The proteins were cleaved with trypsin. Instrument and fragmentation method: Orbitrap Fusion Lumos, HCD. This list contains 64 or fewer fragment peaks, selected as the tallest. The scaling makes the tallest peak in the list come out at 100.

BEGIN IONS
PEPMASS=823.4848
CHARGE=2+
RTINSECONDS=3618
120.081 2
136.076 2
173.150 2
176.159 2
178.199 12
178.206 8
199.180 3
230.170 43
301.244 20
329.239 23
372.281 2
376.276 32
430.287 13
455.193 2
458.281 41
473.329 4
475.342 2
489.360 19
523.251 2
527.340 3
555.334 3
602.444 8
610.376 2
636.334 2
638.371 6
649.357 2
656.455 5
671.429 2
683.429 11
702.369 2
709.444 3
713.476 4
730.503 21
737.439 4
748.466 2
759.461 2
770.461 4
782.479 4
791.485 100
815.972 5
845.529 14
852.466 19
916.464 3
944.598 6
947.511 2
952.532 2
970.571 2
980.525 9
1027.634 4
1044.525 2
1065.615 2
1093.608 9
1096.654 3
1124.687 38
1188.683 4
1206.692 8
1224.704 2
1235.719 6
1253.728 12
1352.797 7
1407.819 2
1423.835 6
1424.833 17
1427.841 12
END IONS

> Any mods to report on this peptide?
Yes, the peptide carries a TMT 6/10/11-plex tag on the N-terminus, oxidation on M4 and a TMT 6/10/11-plex tag on K10.

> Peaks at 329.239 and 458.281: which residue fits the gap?
Here the gap is 129.042, a match for glutamate (E) with its residue mass of 129.043.

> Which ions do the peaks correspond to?
cleaved tag 230.170
a1 301.244
b1 329.239
y1 376.276
a2 430.287
b2 458.281
y2 489.360
a3 527.340
b3 555.334
y3 602.444
b4-CH4SO 638.371
b4 702.369
y4-NH3 713.476
y4 730.503
b5-CH4SO 737.439
p-CH4SO²⁺ 791.485
y5 845.529
b6-CH4SO 852.466
b6 916.464
y6 944.598
b7-CH4SO 980.525
y7-CH4SO 1027.634
b7 1044.525
b8-CH4SO 1093.608
y8-CH4SO 1124.687
y8 1188.683
b9-CH4SO 1206.692
y9-CH4SO 1253.728

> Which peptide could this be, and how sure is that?
1) [TMT6plex]-VEPM[Oxidation]VDQLLK[TMT6plex] | 99%

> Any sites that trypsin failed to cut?
The peptide contains none.

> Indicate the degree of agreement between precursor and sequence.
From the calculated m/z, 823.4836, an error of +1.5 ppm follows.

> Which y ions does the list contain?
y1, y2, y3, y4, y5, y6 and y8.

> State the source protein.
Isoleucine--tRNA ligase, cytoplasmic (Iars1, Q8BU30), residues 419 to 428.